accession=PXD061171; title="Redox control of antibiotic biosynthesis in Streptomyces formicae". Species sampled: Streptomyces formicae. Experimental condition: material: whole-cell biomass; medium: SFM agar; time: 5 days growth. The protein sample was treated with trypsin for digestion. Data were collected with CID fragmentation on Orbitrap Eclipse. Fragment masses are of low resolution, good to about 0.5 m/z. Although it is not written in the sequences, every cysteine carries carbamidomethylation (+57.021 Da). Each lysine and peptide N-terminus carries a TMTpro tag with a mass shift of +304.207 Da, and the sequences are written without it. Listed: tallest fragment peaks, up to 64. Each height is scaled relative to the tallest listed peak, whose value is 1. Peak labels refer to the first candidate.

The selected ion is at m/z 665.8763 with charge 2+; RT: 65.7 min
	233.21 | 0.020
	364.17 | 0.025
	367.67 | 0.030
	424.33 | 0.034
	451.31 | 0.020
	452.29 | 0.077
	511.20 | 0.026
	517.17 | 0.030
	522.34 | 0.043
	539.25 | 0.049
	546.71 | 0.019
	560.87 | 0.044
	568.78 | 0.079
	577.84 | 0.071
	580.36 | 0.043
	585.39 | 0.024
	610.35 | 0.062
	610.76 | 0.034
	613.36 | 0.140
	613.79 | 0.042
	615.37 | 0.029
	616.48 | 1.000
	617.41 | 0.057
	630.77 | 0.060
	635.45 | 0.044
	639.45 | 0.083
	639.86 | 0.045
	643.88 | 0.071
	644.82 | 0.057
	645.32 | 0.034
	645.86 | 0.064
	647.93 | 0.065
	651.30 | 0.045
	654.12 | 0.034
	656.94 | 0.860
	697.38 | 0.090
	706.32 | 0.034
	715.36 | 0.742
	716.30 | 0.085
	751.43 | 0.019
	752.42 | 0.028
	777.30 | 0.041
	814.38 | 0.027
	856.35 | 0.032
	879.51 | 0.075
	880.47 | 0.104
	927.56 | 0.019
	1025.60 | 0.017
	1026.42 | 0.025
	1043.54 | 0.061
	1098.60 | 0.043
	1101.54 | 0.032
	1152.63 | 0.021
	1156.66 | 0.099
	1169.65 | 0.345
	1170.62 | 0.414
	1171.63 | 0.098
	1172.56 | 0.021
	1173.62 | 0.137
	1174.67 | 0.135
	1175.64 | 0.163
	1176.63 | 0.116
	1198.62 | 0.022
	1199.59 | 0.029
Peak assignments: 424.33 a1, 451.31 y3, 452.29 b1, 580.36 b2, 651.30 b3, 656.94 p-H2O^2, 751.43 y6, 752.42 b4, 879.51 y7, 880.47 b5, 1025.60 b6-H2O, 1043.54 b6, 1156.66 b7
Likeliest peptide: FQATQYIR
Confidence: 0.99
Monoisotopic mass: 1329.7366 Da | Mass error: +1.1 ppm | Matched intensity: 23% | Cleavages seen: 7 of 7 | Source protein: Phenylalanine-4-hydroxylase (KY5_0293, A0A291Q0Q3) | Neutral mass: 1329.738 Da | Order taken from the database: none